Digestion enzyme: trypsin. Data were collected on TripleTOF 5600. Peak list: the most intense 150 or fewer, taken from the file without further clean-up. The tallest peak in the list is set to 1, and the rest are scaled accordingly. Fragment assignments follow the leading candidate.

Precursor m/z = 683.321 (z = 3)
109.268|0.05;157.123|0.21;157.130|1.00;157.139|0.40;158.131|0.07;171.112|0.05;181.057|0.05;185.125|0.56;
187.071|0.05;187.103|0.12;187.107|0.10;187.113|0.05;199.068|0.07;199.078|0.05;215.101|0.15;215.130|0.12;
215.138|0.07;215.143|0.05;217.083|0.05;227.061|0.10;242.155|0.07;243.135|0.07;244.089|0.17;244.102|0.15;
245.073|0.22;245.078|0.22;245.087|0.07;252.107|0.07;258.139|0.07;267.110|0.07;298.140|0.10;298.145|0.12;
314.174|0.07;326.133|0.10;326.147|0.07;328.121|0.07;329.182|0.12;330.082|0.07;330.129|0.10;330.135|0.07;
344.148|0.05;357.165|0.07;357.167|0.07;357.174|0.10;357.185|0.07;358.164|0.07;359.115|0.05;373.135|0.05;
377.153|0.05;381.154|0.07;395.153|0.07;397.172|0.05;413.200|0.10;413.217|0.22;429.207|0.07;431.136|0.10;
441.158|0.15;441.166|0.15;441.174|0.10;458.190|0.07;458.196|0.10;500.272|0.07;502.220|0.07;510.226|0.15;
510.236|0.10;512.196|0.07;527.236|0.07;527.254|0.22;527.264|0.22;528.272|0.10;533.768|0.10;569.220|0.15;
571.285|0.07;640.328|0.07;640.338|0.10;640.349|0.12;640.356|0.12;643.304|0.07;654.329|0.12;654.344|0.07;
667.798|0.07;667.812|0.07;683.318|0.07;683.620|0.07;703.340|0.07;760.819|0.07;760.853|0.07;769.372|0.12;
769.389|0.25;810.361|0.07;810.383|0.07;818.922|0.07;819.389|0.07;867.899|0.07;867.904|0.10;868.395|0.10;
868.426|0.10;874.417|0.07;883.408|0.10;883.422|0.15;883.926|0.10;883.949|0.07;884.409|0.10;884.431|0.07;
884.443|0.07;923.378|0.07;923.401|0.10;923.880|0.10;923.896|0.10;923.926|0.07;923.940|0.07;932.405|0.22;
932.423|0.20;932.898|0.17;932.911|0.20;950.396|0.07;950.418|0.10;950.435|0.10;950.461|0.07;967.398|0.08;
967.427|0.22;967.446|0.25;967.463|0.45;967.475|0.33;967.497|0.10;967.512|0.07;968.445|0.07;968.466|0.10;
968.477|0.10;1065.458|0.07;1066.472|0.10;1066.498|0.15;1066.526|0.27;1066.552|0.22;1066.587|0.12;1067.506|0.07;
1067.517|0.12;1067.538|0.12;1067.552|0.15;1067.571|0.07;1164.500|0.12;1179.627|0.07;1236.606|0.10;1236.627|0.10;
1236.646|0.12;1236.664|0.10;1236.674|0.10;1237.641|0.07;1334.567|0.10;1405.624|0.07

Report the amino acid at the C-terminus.
It is lysine (K).

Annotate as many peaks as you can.
413.217 (y3+), 527.254 (y4+), 640.338 (y5+), 769.389 (y6+), 884.409 (y7+), 667.798 (y11++), 1405.624 (y12+), 760.819 (y13++), 810.361 (y14++), 932.405 (y16++), 185.125 (b2+), 314.174 (b3+), 643.304 (b6+), 1164.500 (b11+), 510.226 (y4-NH3+), 967.446 (y8-H3PO4+), 1066.526 (y9-H3PO4+), 533.768 (y9-H3PO4++), 1236.627 (y11-H3PO4+), 654.329 (y12-H3PO4++), 883.422 (y16-H3PO4++), 923.401 (y16-H2O++), 923.880 (y16-NH3++), 1066.552 (b11-H3PO4+), 330.129 (int(DVD)), 357.174 (int(EIN)), 381.154 (int(NHE)), 883.926 (y16-H3PO4++ iso1), 884.431 (y16-H3PO4++ iso2), 923.896 (y16-H2O++ iso1), 932.911 (y16++ iso1)

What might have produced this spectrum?
  ALEDVDAGLVT[Phospho]DEINHEK [near certain, 99%]

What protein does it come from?
Uncharacterized protein (CHLRE_12g532100v5, A0A2K3D4W3), residues 318 to 335.

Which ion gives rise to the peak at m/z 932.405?
That peak, m/z 932.405, is y16++: the last 16 residues (EDVDAGLVTDEINHEK), charge 2+.

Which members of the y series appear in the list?
y3, y4, y5, y6, y7, y11, y12, y13, y14 and y16.

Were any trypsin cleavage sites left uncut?
No, none.